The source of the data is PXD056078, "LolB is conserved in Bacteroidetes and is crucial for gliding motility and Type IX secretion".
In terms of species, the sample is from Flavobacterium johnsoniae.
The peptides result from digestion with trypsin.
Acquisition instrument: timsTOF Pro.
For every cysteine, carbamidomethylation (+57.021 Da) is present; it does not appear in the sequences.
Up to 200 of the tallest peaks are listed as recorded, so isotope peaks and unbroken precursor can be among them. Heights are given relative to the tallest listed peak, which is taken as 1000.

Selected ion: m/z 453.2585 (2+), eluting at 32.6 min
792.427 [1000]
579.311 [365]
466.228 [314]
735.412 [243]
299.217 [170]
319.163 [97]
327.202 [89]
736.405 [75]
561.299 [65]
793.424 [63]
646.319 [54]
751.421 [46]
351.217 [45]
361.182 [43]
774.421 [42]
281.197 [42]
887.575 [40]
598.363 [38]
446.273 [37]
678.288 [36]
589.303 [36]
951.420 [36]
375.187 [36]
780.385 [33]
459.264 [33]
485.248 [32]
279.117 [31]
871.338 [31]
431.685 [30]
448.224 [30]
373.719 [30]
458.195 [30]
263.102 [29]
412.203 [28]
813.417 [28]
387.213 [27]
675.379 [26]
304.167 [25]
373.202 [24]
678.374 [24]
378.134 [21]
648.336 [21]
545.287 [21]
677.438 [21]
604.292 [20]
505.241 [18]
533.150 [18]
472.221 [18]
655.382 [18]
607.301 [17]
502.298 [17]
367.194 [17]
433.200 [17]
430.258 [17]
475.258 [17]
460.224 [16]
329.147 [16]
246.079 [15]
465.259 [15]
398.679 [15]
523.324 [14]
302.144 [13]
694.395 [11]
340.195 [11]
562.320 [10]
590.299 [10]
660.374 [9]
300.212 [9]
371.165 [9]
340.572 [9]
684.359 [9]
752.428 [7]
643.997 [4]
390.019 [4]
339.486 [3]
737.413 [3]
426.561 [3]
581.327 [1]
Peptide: IGGVLFDGK, very high, 99%
Modifications: none
Elemental formula: C42H68N10O12
Share of listed intensity explained: 59%
Backbone bonds with an ion: 6 of 8
Fragment matches: 263.102 int FD, 319.163 y3, 327.202 b4, 448.224 y4-H2O, 466.228 y4, 561.299 y5-H2O, 579.311 y5, 660.374 y6-H2O, 678.374 y6, 684.359 b7-H2O, 735.412 y7, 774.421 y8-H2O, 792.427 y8, 793.424 y8 13C